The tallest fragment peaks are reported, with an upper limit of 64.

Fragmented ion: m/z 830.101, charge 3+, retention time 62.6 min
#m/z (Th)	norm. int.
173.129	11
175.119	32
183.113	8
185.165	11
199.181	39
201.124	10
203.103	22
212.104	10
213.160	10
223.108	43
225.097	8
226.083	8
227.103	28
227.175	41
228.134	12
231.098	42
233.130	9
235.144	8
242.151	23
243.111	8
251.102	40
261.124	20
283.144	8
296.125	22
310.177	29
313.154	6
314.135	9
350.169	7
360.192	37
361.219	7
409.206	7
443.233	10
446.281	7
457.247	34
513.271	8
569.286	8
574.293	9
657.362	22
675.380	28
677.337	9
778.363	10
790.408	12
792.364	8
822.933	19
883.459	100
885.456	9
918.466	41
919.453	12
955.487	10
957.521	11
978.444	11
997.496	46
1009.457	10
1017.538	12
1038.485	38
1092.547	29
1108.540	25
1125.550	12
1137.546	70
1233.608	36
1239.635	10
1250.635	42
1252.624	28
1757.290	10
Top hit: LKEYDEPYVLLQNPESLFYK (prob. 99%)
PTMs: none
Molecular formula: C118H174N24O35
Theoretical neutral mass: 2487.2573 Da
Explained intensity: 42%
Backbone bonds with an ion: 10 of 19
Protein: ATP-binding cassette sub-family C member 4 (Abcc4, E9Q236)
Residues: 1252-1271
Residues whose order the peaks leave open: L1-E6, P7-Y8, P14-E15, S16-L17, Y19-K20
Identified fragments:
y7	883.459
b9	1137.546
y8	997.496
b10	1250.635
b8	1038.485
int(PYV)	360.192
b10-NH3	1233.608
y3	457.247
y2	310.177
y9-NH3	1108.540
y5	657.362
int(PES-H2O)	296.125
y9	1125.550
b6	778.363
int(PES)	314.135
int(PESLF)	574.293
b9²⁺	569.286

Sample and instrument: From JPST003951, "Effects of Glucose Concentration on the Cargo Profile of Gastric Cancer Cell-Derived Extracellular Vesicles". Origin (species): Mus musculus. Recorded for this sample: strain: GAN-KP gastric cancer cells; material: extracellular vesicles from conditioned medium. The peptides come from proteins digested with trypsin. Note that the instrument was Q Exactive.